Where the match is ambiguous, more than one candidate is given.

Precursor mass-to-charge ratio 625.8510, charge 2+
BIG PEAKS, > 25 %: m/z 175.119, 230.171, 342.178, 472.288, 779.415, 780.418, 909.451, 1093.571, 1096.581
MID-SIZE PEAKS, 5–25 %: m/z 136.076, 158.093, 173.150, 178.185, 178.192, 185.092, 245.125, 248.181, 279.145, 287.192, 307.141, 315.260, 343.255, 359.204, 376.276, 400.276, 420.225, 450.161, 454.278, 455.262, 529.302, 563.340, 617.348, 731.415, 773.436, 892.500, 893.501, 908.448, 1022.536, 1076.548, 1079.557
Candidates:
1. [TMT6plex]-IGYTDLPSR | 0.99
Calculated mass: 1249.6869 Da
Error: +0.4 ppm
Cleavages seen: 6 of 8
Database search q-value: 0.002
Neutral mass: 1249.687 Da
Residues whose order the peaks leave open: T4-D5, P7-S8
What each peak is:
imm Y 136.08
y1-17 158.09
y1 175.12
internal PS 185.09
tag ion 230.17
y2-17 245.13
a1 315.26
y3-17 342.18
b1 343.26
y3 359.20
b2 400.28
y4-18 454.28
y4-17 455.26
y4 472.29
b3 563.34
b5 779.42
b6 892.50
y8 908.45

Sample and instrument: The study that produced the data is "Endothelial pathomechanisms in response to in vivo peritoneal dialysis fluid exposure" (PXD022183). The sample under study is from Homo sapiens. Micro-dissected arteriolar rings lysed in urea/thiourea/CHAPS buffer, FASP tryptic digestion, TMT 10-plex labelling, pooled, high-pH reverse-phase offline fractionation, low-pH nano-LC-MS/MS with data-dependent top-15 HCD on Orbitrap. The proteins were cleaved with trypsin. Tandem mass spectra were obtained on Q Exactive by means of HCD fragmentation.